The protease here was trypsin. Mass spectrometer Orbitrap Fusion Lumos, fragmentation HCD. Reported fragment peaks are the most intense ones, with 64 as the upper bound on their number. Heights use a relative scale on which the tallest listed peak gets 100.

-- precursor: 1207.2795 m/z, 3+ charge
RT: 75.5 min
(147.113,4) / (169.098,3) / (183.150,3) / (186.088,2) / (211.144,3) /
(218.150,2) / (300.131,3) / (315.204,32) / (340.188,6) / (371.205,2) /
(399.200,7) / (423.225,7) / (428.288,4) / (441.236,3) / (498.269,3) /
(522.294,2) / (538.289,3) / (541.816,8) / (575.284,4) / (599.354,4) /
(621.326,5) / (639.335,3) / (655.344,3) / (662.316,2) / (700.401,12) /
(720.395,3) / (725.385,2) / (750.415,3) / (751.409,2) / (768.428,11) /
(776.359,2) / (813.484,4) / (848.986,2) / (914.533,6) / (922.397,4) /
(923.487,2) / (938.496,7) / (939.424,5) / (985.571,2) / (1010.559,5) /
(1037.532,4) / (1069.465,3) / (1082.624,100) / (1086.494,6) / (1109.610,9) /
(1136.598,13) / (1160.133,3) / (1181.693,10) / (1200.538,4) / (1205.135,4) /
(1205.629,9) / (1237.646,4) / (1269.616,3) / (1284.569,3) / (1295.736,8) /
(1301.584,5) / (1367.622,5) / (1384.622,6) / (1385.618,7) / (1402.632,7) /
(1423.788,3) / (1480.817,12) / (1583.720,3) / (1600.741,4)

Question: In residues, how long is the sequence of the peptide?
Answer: Peptide length = 34 residues.

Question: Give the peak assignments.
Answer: y1 147.113, internal-PA 169.098, internal-PL-CO 183.150, internal-GQ 186.088, internal-PL 211.144, y2 218.150, internal-GQN 300.131, y3 315.204, internal-PLE 340.188, internal-VGQN 399.200, y4 428.288, internal-TPLE 441.236, internal-PTPLE 538.289, y11(2+) 541.816, b5 575.284, y6 599.354, internal-PTPLET 639.335, b6 662.316, y7 700.401, b7 776.359, y8 813.484, y9 914.533, b8-NH3 922.397, b8 939.424, y10 985.571, y20(2+) 1010.559, b9-NH3 1069.465, y11 1082.624, b9 1086.494, y22(2+) 1109.610, y23(2+) 1160.133, y12 1181.693, b10 1200.538, y13 1295.736, b11 1301.584, b12-H2O 1384.622, b12-H2O iso1 1385.618, b12 1402.632, y14 1423.788, y15 1480.817, b14 1600.741

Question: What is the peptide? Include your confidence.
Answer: LGEFQSNYFNTTPTPLETVGQNVPATITGNIPAK
Chance of being right: 99%
Other contenders: nothing close

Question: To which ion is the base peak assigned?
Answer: That peak, m/z 1082.624, is y11: the last 11 residues (PATITGNIPAK), charge 1+.

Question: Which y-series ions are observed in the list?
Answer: y1, y2, y3, y4, y6, y7, y8, y9, y10, y11, y12, y13, y14, y15, y20, y22 and y23.

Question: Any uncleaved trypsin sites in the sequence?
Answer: No missed cleavages.

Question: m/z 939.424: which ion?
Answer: m/z 939.424 is due to b8, that is, the first 8 residues (LGEFQSNY), charge 1+.